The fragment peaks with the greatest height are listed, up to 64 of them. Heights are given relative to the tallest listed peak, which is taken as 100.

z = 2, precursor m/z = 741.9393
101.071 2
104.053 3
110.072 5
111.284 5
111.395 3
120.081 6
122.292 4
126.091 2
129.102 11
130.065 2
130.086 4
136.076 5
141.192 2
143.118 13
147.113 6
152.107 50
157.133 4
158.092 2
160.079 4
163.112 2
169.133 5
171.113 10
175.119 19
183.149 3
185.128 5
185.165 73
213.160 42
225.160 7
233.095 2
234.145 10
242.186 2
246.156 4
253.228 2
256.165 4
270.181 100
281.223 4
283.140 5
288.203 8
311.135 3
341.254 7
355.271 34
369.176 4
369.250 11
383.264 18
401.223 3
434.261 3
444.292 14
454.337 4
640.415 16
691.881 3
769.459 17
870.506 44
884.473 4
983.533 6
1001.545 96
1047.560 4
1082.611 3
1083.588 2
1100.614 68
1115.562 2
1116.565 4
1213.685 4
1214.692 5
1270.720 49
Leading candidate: LVGLVMTEK(+68.03)GVLR
Conf.: almost certain
Calculated monoisotopic mass: 1481.8640 Da | Precursor error: +0.1 ppm | Intensity explained: 75% | Bond coverage: 10 of 12 | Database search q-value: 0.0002 | Organism: Escherichia coli | Residues the ladder does not order: L1-V2, G10-V11
Peak annotations: 270.181 b3, 1001.545 y8, 185.165 a2, 1100.614 y9, 1270.720 y11, 870.506 y7, 213.160 b2, 355.271 a4, 175.119 y1, 383.264 b4, 769.459 y6, 640.415 y5, 444.292 y4, 143.118 int(GL-CO), 369.250 int(VGLV), 171.113 int(GL), 288.203 y2, 983.533 y8-H2O, 401.223 int(GLVM), 104.053 immonium M, 1082.611 y9-H2O, 242.186 a3, 1083.588 y9-NH3, 158.092 y1-NH3, 233.095 int(MT)

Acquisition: Sampled organism(s): Escherichia coli. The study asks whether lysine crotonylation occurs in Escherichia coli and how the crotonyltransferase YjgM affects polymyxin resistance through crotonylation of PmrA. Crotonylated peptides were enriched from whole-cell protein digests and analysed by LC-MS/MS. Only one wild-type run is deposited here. Whole-cell protein digested with trypsin; crotonyl-lysine peptides enriched with anti-crotonyl resin; nanoLC on a 15 cm C18 column with a 40 min gradient; NSI Q Exactive Plus MS/MS. Enzyme used for proteolysis: trypsin. The technique used to fragment the peptides was HCD.